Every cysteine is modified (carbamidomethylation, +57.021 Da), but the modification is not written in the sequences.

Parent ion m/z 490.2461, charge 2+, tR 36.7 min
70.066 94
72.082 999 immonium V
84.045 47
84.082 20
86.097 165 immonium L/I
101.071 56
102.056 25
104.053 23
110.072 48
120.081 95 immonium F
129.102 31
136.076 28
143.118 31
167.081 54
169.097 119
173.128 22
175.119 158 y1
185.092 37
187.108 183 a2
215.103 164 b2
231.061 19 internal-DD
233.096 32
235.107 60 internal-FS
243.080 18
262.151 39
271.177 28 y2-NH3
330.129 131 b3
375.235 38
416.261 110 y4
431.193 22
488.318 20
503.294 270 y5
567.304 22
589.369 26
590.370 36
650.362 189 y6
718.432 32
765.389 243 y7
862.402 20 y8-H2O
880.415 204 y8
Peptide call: VDDFSGALR
Confidence in the match: confident, 99%
Modifications: none
Precursor error: +0.6 ppm
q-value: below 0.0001
Protein match: Glycine--tRNA ligase beta subunit (glyS, Q1D7R9)
Protein positions: 638-646
Taxon: Myxococcus xanthus
Order taken from the database: G6-L8

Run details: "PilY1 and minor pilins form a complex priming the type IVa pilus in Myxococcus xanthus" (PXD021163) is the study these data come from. Sample: Myxococcus xanthus DK 1622. The enzyme used for digestion was trypsin. Spectra were acquired on Q Exactive.